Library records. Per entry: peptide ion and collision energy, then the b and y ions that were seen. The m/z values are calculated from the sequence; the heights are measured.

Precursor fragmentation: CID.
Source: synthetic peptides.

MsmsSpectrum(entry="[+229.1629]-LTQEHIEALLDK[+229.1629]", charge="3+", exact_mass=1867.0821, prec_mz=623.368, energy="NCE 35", mz_array=[343.254, 376.276, 419.735, 476.277, 491.303, 515.821, 540.798, 572.361, 576.317, 584.350, 604.387, 632.859, 689.401, 701.403, 717.471, 746.914, 788.508, 838.462, 917.551, 951.546, 1030.635], intensity_array=[1, 21, 45, 24, 44, 2, 44, 1, 100, 2, 44, 32, 30, 8, 20, 23, 15, 8, 18, 1, 3], assignment=["b1", "y1", "b5(2+)", "b6(2+)", "y2", "y7(2+)", "b7(2+)", "b3", "b8(2+)", "y8(2+)", "y3", "b9(2+)", "b10(2+)", "b4", "y4", "b11(2+)", "y5", "b5", "y6", "b6", "y7"])

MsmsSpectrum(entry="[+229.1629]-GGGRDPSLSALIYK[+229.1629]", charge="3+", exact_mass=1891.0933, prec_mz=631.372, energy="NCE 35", mz_array=[279.172, 287.192, 326.715, 336.685, 344.213, 376.276, 383.257, 385.211, 401.235, 418.776, 428.727, 462.292, 485.269, 528.785, 539.339, 557.336, 564.304, 610.876, 620.846, 652.423, 668.390, 672.363, 677.388, 746.440, 758.920, 765.507, 769.415, 774.951, 803.462, 836.544, 923.576, 969.531, 1036.660, 1127.601, 1220.745, 1240.685, 1353.769], intensity_array=[9, 2, 2, 94, 3, 34, 2, 3, 3, 5, 7, 1, 11, 18, 100, 4, 56, 9, 52, 52, 2, 10, 79, 3, 18, 26, 4, 2, 3, 10, 11, 2, 4, 4, 31, 5, 4], assignment=["b4(2+)", "b1", "y3(2+)", "b5(2+)", "b2", "y1", "y4(2+)", "b6(2+)", "b3", "y5(2+)", "b7(2+)", "y6(2+)", "b8(2+)", "b9(2+)", "y2", "b4", "b10(2+)", "y9(2+)", "b11(2+)", "y3", "y10(2+)", "b5", "b12(2+)", "y11(2+)", "b13(2+)", "y4", "b6", "y12(2+)", "y13(2+)", "y5", "y6", "b8", "y7", "b10", "y9", "b11", "b12"])

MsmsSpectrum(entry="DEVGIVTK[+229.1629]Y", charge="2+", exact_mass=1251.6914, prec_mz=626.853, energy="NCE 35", mz_array=[245.077, 344.145, 401.167, 504.818, 514.251, 536.316, 539.339, 640.387, 714.367, 739.455, 852.539, 909.561], intensity_array=[2, 2, 4, 8, 20, 100, 8, 20, 6, 25, 1, 6], assignment=["b2", "b3", "b4", "y7(2+)", "b5", "b8(2+)", "y2", "y3", "b7", "y4", "y5", "y6"])

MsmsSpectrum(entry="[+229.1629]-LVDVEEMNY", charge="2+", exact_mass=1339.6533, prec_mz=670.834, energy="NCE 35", mz_array=[296.124, 343.254, 427.165, 442.323, 556.207, 557.350, 656.418, 784.318, 785.461, 914.503, 1045.544, 1159.587], intensity_array=[9, 100, 5, 5, 5, 30, 16, 2, 26, 70, 30, 5], assignment=["y2", "b1", "y3", "b2", "y4", "b3", "b4", "y6", "b5", "b6", "b7", "b8"])

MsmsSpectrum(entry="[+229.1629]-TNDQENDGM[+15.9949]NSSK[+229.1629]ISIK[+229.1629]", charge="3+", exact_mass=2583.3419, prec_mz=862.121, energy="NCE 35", mz_array=[376.276, 560.288, 576.392, 689.476, 769.952, 817.389, 827.466, 949.009, 1004.986, 1013.038, 1046.734, 1048.502], intensity_array=[33, 83, 33, 17, 83, 50, 33, 17, 50, 50, 100, 17], assignment=["y1", "b3", "y3", "y4", "y10(2+)", "b5", "y11(2+)", "y13(2+)", "b14(2+)", "y14(2+)", "y5", "b15(2+)"])

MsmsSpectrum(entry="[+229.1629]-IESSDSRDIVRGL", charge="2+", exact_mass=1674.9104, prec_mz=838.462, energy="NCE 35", mz_array=[343.254, 345.224, 444.293, 458.272, 472.297, 557.377, 559.329, 560.278, 602.818, 616.820, 646.361, 666.354, 667.339, 672.404, 744.404, 761.388, 772.915, 848.420, 915.537, 1004.521, 1030.564, 1117.596, 1119.548, 1204.628, 1232.632, 1331.700, 1333.671], intensity_array=[6, 1, 7, 7, 16, 50, 4, 4, 12, 4, 3, 5, 2, 16, 27, 100, 32, 1, 66, 7, 3, 2, 40, 7, 1, 3, 2], assignment=["b1", "y3", "y4", "y8(2+)", "b2", "y5", "b3", "b8(2+)", "y11(2+)", "b9(2+)", "b4", "b10(2+)", "y12(2+)", "y6", "b11(2+)", "b5", "b12(2+)", "b6", "y8", "b7", "y9", "y10", "b8", "y11", "b9", "b10", "y12"])

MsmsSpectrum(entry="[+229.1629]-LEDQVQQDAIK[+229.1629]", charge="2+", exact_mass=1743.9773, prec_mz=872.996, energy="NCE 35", mz_array=[343.254, 376.276, 472.297, 489.360, 515.808, 560.397, 587.324, 675.424, 715.382, 803.482, 814.451, 931.541, 942.509, 1030.609, 1070.568, 1158.668, 1185.595, 1256.632, 1273.695, 1369.716, 1402.738], intensity_array=[9, 38, 20, 12, 4, 87, 100, 15, 35, 13, 34, 25, 23, 18, 15, 62, 99, 25, 18, 27, 12], assignment=["b1", "y1", "b2", "y2", "y7(2+)", "y3", "b3", "y4", "b4", "y5", "b5", "y6", "b6", "y7", "b7", "y8", "b8", "b9", "y9", "b10", "y10"])

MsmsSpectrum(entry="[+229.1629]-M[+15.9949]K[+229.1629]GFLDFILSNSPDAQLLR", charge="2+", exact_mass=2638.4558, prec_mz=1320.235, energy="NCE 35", mz_array=[529.346, 600.383, 715.410, 734.464, 791.485, 812.462, 813.970, 899.495, 914.508, 938.553, 1013.537, 1051.637, 1056.066, 1100.569, 1120.095, 1132.136, 1166.664, 1176.637, 1213.654, 1233.179, 1326.738, 1426.817, 1473.806, 1539.901, 1588.833, 1626.933, 1701.917, 1740.976, 1828.008, 1848.985, 1906.007], intensity_array=[2, 55, 2, 3, 1, 10, 3, 7, 2, 3, 7, 4, 1, 16, 3, 11, 55, 4, 15, 7, 4, 8, 100, 9, 13, 2, 3, 6, 5, 2, 7], assignment=["y4", "y5", "y6", "b2", "b3", "y7", "b10(2+)", "y8", "b12(2+)", "b4", "y9", "b5", "b15(2+)", "y10", "b16(2+)", "y18(2+)", "b6", "b17(2+)", "y11", "b18(2+)", "y12", "b8", "y13", "b9", "y14", "b10", "y15", "b11", "b12", "y16", "y17"])

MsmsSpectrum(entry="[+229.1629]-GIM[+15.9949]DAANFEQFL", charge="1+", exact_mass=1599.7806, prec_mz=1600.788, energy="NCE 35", mz_array=[547.311, 662.338, 733.375, 804.412, 918.455, 939.457, 1065.524, 1194.566, 1201.519, 1314.604, 1322.625, 1469.693], intensity_array=[2, 42, 13, 18, 24, 1, 32, 63, 2, 1, 80, 100], assignment=["b3", "b4", "b5", "b6", "b7", "y8", "b8", "b9", "y10", "y11", "b10", "b11"])

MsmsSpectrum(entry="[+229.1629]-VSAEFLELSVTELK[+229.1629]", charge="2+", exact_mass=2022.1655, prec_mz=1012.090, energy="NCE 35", mz_array=[329.239, 376.276, 416.271, 487.308, 489.360, 616.350, 618.402, 719.450, 763.419, 818.518, 876.503, 905.551, 1005.545, 1018.635, 1118.630, 1147.677, 1205.661, 1260.761, 1304.730, 1405.778, 1407.830, 1534.820, 1536.872, 1607.909, 1647.904, 1694.941], intensity_array=[18, 34, 22, 20, 46, 92, 23, 68, 96, 58, 100, 99, 3, 39, 74, 64, 49, 42, 17, 7, 42, 12, 17, 12, 12, 30], assignment=["b1", "y1", "b2", "b3", "y2", "b4", "y3", "y4", "b5", "y5", "b6", "y6", "b7", "y7", "b8", "y8", "b9", "y9", "b10", "b11", "y10", "b12", "y11", "y12", "b13", "y13"])